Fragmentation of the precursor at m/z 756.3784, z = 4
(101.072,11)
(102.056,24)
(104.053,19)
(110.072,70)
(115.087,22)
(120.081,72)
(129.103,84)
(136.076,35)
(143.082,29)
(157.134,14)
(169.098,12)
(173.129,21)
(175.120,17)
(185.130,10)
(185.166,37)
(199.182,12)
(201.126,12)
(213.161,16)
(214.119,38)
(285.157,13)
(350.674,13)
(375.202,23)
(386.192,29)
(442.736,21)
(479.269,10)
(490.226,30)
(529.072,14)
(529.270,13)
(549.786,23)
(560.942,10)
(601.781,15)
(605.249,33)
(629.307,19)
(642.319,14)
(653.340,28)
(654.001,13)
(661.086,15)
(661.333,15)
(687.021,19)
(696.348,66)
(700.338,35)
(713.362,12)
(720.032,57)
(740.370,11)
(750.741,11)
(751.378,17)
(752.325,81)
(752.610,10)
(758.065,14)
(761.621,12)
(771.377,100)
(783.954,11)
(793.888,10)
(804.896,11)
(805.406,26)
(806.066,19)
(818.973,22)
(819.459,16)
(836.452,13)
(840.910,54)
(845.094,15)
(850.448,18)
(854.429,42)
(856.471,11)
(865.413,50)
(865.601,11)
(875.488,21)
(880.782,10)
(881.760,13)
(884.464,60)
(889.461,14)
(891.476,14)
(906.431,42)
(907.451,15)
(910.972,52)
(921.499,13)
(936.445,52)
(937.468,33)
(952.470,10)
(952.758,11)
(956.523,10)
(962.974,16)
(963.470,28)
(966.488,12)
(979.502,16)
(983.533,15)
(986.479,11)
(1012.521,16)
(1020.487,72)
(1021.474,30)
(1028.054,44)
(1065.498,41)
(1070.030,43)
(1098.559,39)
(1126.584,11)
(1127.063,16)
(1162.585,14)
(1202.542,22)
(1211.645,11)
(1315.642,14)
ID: ATRDNAAALVDIMHEVLHEALFDDAER
Confidence in the match: 99%
Also possible: none
Formula: C129H204N38O44S; Calculated mass: 3021.4614 Da; Error: +7.6 ppm; Cleavages seen: 20 of 26; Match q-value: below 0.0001; Protein: Peptidase, M16 family (DVU_0941, Q72DI8); Residues: 623-649; Protein's organism: Nitratidesulfovibrio vulgaris; Residues the ladder does not order: A1-A6, A25-E26
Peak labels: 102.056 (imm E), 104.053 (imm M), 110.072 (imm H), 115.087 (AA-CO internal), 120.081 (imm F), 143.082 (AA internal), 157.134 (AL-CO internal), 175.120 (y1+), 185.130 (AL internal), 185.166 (LV-CO internal), 213.161 (LV internal), 214.119 (AAA internal), 350.674 (b7++), 375.202 (y3+), 386.192 (b8++), 442.736 (b9++), 490.226 (y4+), 549.786 (b11++), 560.942 (y14+++), 601.781 (y10++), 605.249 (y5+), 629.307 (b6+), 642.319 (y16+++), 653.340 (b18+++), 696.348 (b19+++), 700.338 (b7+), 720.032 (b20+++), 740.370 (b14++), 751.378 (y19+++), 752.325 (y6+), 771.377 (b8+), 804.896 (b15++), 840.910 (y14++), 845.094 (b23+++), 854.429 (b16++), 856.471 (a9+), 865.413 (y7+), 884.464 (b9+), 906.431 (y15++), 910.972 (b17++), 936.445 (y8+), 962.974 (y16++), 963.470 (y16++ isotope), 979.502 (b18++), 983.533 (b10+), 1020.487 (y17++), 1065.498 (y9+), 1070.030 (y18++), 1098.559 (b11+), 1127.063 (b21-H2O++), 1202.542 (y10+), 1211.645 (b12+), 1315.642 (y11+)

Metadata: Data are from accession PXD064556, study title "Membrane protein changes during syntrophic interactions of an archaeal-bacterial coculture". Species listed for the study: Nitratidesulfovibrio vulgaris str. Hildenborough and Methanococcus maripaludis S2. Conditions of this sample: material: whole cells; medium: CCMA medium, anaerobic, 37 °C; time: stationary phase. Digestion enzyme: trypsin. Instrument: Orbitrap Exploris 480, HCD.